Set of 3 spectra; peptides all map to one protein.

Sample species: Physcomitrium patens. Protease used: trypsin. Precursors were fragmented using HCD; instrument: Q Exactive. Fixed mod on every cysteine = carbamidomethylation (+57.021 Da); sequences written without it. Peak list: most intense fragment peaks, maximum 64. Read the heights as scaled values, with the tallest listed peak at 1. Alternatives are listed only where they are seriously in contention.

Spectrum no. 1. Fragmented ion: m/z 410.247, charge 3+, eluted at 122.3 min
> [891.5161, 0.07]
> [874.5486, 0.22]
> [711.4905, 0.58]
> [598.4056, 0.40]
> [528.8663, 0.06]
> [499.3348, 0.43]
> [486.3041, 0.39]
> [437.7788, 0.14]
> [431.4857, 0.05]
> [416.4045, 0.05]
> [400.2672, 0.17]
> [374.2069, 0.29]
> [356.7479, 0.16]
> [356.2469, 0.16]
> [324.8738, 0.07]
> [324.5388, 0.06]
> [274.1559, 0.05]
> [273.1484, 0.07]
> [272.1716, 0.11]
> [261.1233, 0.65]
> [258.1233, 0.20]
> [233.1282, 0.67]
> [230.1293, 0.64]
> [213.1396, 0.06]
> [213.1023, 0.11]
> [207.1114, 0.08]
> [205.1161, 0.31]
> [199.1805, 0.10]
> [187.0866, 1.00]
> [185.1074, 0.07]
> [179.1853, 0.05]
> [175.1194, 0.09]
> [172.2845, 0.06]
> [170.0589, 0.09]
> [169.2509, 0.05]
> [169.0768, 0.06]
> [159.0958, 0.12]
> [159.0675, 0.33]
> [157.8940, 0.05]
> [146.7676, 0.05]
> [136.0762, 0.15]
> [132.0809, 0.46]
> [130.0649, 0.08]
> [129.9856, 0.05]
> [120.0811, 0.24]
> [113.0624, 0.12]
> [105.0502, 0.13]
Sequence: AWPYLVVKPR
Assignment confidence: 0.99
Fragment matches: a2 (230.1293), y6 (711.4905), y4 (499.3348), y5 (598.4056), y8²⁺ (486.3041), internal PYL (374.2069), y7 (874.5486), b2 (258.1233), y3 (400.2672), y6²⁺ (356.2469), imm(Y) (136.0762), y7²⁺ (437.7788), y2 (272.1716), y1 (175.1194), y8³⁺ M+1 (324.8738), y8³⁺ (324.5388)

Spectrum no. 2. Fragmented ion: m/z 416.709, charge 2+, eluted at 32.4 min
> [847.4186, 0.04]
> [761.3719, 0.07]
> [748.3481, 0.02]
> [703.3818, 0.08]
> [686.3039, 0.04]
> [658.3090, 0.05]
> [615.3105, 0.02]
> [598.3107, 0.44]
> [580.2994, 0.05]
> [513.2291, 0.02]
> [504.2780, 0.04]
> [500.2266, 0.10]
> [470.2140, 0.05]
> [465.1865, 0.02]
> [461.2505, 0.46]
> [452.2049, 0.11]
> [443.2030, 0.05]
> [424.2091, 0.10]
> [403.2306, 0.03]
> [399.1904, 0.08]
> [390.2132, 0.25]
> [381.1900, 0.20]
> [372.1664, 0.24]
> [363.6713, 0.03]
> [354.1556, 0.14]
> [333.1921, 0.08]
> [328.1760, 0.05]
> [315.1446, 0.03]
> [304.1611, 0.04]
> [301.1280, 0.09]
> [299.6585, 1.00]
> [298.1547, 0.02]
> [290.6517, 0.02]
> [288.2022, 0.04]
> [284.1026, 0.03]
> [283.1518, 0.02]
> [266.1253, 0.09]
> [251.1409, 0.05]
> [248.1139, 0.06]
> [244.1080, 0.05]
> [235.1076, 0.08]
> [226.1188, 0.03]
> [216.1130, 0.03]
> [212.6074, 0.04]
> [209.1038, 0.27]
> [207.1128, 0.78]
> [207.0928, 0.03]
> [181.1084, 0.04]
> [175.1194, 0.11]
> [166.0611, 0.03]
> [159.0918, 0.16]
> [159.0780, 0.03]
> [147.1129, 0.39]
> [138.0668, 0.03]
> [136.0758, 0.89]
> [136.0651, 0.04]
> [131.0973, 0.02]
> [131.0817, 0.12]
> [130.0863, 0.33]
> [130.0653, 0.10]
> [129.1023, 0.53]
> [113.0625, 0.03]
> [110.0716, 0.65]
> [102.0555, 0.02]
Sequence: AYHAGWK
Assignment confidence: 0.99
Fragment matches: y5²⁺ (299.6585), imm(Y) (136.0758), a2 (207.1128), imm(H) (110.0716), y1-H2O (129.1023), y4 (461.2505), y5 (598.3107), y1 (147.1129), y1-NH3 (130.0863), internal HA (209.1038), y3 (390.2132), b3 (372.1664), y6²⁺ (381.1900), imm(W) (159.0918), b3-H2O (354.1556), internal HAGW (452.2049), b5 (500.2266), internal HAG (266.1253), internal YH (301.1280), b2 (235.1076), y2 (333.1921), y6 (761.3719), internal GW (244.1080), a6 (658.3090), b4 (443.2030), internal HA-CO (181.1084), b6 (686.3039), internal GW-CO (216.1130), internal AGW (315.1446)

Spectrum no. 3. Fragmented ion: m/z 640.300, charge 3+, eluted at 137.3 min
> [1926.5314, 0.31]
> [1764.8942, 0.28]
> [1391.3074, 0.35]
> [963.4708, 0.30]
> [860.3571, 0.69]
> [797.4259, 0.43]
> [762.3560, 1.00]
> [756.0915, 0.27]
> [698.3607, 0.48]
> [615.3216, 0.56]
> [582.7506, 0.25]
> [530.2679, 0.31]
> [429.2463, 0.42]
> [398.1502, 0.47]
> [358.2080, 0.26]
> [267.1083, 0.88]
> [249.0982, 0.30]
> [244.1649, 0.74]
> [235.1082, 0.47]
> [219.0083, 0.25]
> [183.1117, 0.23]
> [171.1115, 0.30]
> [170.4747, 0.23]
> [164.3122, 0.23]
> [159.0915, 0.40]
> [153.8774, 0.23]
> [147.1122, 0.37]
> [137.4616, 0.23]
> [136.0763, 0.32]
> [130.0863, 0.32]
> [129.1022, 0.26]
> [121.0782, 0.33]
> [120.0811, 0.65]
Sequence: EHMFTVDPTVM[Oxidation]WANPK
Assignment confidence: 0.99
Fragment matches: y6 (762.3560), b2 (267.1083), y2 (244.1649), b7 (860.3571), imm(F) (120.0811), y5 (615.3216), y6-CH4SO (698.3607), b3 (398.1502), y7-CH4SO (797.4259), y4 (429.2463), imm(W) (159.0915), y1 (147.1122), y1-NH3 (130.0863), y9²⁺ (530.2679), b2-H2O (249.0982), y1-H2O (129.1022), y3 (358.2080)

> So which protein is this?
Plastocyanin-like domain-containing protein (LOC112273318, A0A2K1IW34).

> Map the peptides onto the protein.
EHMFTVDPTVMWANPK (124-139), AWPYLVVKPR (278-287), AYHAGWK (517-523).

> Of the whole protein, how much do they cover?
Residue count: 33 covered of 581 total (6%).